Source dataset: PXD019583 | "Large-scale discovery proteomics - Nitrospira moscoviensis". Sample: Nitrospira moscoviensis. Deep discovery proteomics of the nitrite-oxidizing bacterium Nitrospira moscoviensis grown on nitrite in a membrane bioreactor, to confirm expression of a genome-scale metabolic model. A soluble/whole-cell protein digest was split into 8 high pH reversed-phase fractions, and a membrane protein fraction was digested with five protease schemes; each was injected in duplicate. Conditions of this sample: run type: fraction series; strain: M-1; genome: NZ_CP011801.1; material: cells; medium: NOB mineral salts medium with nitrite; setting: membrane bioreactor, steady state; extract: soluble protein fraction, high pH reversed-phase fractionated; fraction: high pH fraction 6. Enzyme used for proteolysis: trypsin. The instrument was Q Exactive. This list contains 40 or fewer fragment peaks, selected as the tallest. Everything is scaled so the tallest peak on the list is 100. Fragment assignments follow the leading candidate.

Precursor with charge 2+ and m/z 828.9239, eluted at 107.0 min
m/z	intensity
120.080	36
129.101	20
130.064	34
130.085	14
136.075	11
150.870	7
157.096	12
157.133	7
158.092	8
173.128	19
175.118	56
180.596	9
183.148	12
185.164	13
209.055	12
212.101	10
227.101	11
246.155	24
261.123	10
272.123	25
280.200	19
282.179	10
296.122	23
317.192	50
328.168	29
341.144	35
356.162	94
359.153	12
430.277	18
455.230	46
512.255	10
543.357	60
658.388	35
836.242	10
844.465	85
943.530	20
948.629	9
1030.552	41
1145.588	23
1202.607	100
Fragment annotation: y1 (175.12), y2 (246.16), y3 (317.19), y4 (430.28), y5 (543.36), y6 (658.39), y7 (844.47), y8 (943.53), y9 (1030.55), y10 (1145.59), y11 (1202.61), b3 (356.16), b4 (455.23), b5 (512.26), y1-NH3 (158.09), a3 (328.17), VG-CO internal (129.10), VG internal (157.10), VGD internal (272.12), VGDS internal (359.15)
Candidates, best first: {"C[+39.9949]VIVGDSVWDLLAAR": "70%"}
Observed mass: 1655.833 Da